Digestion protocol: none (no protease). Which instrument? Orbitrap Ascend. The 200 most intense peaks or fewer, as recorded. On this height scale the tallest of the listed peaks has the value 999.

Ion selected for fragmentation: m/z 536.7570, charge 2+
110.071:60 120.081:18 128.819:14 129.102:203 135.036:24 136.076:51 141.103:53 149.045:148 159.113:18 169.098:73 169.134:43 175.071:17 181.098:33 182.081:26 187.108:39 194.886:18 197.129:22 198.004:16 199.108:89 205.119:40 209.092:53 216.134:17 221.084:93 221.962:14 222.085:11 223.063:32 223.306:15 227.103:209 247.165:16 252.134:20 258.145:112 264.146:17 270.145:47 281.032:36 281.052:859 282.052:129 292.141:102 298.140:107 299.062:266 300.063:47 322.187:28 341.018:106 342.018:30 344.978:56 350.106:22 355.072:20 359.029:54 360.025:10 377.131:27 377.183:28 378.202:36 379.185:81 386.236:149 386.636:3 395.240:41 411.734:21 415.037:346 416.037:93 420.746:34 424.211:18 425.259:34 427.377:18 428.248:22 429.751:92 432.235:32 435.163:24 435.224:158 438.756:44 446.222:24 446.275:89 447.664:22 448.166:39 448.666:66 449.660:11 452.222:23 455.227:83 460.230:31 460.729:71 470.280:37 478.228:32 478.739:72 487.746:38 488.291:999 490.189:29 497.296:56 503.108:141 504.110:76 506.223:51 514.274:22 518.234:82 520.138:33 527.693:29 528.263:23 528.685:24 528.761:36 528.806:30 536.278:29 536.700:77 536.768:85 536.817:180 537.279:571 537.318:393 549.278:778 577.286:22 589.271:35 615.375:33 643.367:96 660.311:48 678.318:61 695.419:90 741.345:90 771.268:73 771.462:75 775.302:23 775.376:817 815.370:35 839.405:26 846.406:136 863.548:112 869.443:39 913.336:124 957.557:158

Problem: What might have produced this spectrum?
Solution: {"EPAPEPGHPAA": "near certain"}

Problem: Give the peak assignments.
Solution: Imm-H (110.071), a2 (199.108), b2-H2O (209.092), b2 (227.103), y3 (258.145), a3 (270.145), internal PGH (292.141), b3 (298.140), b4-H2O (377.183), y8-H2O++ (379.185), y5 (452.222), internal PGHPA (460.230), b5-H2O (506.223), internal PEPGH (518.234), y6 (549.278), y8 (775.376), b8 (815.370), y9 (846.406)

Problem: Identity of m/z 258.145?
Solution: The signal at m/z 258.145 corresponds to y3, namely the last 3 residues (PAA), charge 1+.